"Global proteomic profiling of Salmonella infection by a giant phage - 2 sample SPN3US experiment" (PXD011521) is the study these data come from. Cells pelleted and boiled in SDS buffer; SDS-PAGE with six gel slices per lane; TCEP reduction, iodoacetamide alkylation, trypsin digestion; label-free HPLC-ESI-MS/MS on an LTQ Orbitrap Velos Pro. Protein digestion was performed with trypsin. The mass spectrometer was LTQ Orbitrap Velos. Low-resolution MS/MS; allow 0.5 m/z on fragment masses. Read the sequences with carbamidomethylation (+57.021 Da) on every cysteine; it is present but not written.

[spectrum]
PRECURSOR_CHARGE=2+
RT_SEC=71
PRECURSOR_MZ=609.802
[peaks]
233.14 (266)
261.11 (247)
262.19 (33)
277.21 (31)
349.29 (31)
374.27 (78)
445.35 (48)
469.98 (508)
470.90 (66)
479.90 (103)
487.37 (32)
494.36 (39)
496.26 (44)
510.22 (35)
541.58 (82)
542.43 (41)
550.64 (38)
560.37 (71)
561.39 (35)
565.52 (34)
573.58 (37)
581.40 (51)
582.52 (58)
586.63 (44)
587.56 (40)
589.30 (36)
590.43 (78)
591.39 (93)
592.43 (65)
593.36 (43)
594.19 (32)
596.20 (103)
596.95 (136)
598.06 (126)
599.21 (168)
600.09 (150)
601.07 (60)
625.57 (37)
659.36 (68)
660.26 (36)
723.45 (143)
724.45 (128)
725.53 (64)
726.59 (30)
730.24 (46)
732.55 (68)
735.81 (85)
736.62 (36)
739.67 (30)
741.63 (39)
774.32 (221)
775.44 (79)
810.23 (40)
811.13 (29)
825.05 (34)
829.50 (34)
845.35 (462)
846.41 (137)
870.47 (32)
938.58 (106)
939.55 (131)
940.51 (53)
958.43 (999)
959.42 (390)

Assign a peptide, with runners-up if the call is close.
FIIADYFSDK (confidence 99%)

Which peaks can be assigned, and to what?
| m/z | ion |
|---|---|
| 349.29 | y3 +SDK |
| 496.26 | y4 +F |
| 659.36 | y5 +Y |
| 774.32 | y6 +D |
| 845.35 | y7 +A |
| 958.43 | y8 +I |
| 479.90 | y8 2+ |
| 261.11 | b2 +FI |
| 374.27 | b3 +I |
| 445.35 | b4 +A |
| 560.37 | b5 +D |
| 723.45 | b6 +Y |
| 870.47 | b7 +F |
| 939.55 | b8-H2O |
| 233.14 | a2 |
| 561.39 | b5 13C |
| 660.26 | y5 13C |
| 775.44 | y6 13C |
| 846.41 | y7 13C |
| 959.42 | y8 13C |

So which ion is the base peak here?
That's y8 at m/z 958.43, in other words the last 8 residues (IADYFSDK), charge 1+.

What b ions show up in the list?
b2, b3, b4, b5, b6 and b7.

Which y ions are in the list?
y3, y4, y5, y6, y7 and y8.